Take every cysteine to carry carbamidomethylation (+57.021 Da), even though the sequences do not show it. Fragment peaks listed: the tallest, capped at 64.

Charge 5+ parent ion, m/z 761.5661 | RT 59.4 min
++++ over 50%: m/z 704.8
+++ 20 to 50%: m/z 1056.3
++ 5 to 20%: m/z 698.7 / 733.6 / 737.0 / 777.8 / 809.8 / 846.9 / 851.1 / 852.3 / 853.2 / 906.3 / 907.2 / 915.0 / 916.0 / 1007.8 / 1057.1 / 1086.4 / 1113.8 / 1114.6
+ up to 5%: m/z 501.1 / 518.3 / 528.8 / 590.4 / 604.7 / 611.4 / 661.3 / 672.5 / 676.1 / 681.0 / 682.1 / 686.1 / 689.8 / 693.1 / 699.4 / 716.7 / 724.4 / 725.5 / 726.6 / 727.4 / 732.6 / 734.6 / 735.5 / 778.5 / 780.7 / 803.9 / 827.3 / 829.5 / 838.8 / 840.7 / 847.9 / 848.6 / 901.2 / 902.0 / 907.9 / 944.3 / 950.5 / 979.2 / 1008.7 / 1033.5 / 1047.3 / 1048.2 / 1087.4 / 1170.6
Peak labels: [(851.1, "y14++"), (915.0, "y15++"), (1056.3, "y18++"), (704.8, "y18+++"), (1113.8, "y19++"), (809.8, "y21+++"), (907.2, "y23+++"), (829.5, "b8")]
Match: ANDSLKLSQEYESIDPGQQFTWEHSNLEANKPK (confidence 90%)
Modified residues: none
Error: -3.5 ppm
Explained intensity: 46%
Neutral mass: 3802.794 Da
Stretches of unproven order: A1-S8, Q9-E10, Y11-E12, S13-I14, P16-Q18, F20-K33

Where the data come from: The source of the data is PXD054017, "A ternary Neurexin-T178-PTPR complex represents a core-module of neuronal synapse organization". Organisms in this study: Mus musculus and Rattus norvegicus. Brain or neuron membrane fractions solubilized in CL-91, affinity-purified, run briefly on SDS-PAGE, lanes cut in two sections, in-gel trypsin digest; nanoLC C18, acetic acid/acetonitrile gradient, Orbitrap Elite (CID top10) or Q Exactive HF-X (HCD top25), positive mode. Recorded for this sample: material: brain membrane fraction; treatment: affinity purification with anti-PTPRS; method: Orbitrap Elite, CID top10. For digestion, trypsin was used. Frag. method: CID. Fragment tolerance: 0.5 m/z.